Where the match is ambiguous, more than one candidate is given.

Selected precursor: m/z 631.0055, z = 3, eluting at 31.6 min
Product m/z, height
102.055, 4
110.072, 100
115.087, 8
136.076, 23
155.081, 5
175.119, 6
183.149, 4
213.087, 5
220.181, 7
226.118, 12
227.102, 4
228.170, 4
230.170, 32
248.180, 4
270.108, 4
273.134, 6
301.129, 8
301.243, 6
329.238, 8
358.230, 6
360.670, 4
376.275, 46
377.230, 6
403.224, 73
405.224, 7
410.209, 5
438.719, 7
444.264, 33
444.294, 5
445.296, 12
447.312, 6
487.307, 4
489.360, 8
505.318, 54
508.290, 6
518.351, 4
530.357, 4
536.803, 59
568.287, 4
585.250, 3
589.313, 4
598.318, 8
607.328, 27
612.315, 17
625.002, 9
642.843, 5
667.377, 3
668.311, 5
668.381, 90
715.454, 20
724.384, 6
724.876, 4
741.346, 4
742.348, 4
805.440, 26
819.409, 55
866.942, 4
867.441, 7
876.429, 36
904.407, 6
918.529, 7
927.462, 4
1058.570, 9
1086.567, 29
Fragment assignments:
376.275: y1 +K(tmt)
505.318: y2 +E
668.381: y3 +Y
805.440: y4 +H
403.224: y4 2+
918.529: y5 +L
508.290: y6 2+ +P
536.803: y7 2+ +G
642.843: y9 2+ +PD
329.238: b1 +(tmt)-V
444.264: b2 +D
607.328: b3 +Y
819.409: b5 +PD
876.429: b6 +G
1086.567: b8 +PL
612.315: b9 2+ +H
487.307: y2-H2O
589.313: b3-H2O
301.243: a1
1058.570: a8
625.002: prec-H2O 3+
155.081: int. GP
213.087: int. PD
270.108: int. PDG
273.134: int. HY-CO
301.129: int. HY
405.224: int. GPLH
102.055: imm E
110.072: imm H
136.076: imm Y
230.170: tag ion
Top hit: (tmt)-VDYPDGPLHYEK(tmt)
Probability correct: 99%
Alternatives: none
Mods: a TMT 6/10/11-plex tag on the N-terminus and a TMT 6/10/11-plex tag on K12; Elemental formula: C82[13C]8H133N17[15N]2O25; Calculated monoisotopic mass: 1889.9929 Da; Mass error: +0.9 ppm; Share of listed intensity explained: 80%; Cleavages seen: 10 of 11; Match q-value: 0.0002; Species: Oceanidesulfovibrio marinus; Residues the ladder does not order: P4-D5

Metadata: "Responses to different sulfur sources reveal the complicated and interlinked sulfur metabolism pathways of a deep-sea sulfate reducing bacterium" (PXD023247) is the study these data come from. Sample source (organism): Oceanidesulfovibrio marinus. The proteins underwent trypsin digestion. Acquired on Q Exactive Plus with HCD.